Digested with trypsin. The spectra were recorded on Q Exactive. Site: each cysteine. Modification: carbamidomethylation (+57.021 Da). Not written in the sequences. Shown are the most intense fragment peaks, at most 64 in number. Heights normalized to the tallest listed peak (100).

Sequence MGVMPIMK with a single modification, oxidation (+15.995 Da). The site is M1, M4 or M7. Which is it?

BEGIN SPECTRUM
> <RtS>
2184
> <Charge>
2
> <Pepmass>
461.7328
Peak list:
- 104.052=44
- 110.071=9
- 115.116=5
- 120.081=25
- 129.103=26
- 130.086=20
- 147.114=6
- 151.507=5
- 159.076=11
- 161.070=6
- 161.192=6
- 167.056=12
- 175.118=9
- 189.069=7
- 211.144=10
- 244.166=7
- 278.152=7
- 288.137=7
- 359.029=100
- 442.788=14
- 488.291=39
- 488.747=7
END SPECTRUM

The location is M4: MGVM[+15.9949]PIMK. For b2 at 189.069 and b3 at 288.137, M4 gives a match and placement on M1 gives none. Take y2 at 278.152 and y4 at 488.291: this evidence fits M4 and not M7.

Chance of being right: 95%
Assignments: imm. M = 104.052, y1-H2O = 129.103, y1-NH3 = 130.086, y1 = 147.114, b2 = 189.069, y2 = 278.152, b3 = 288.137, y4 = 488.291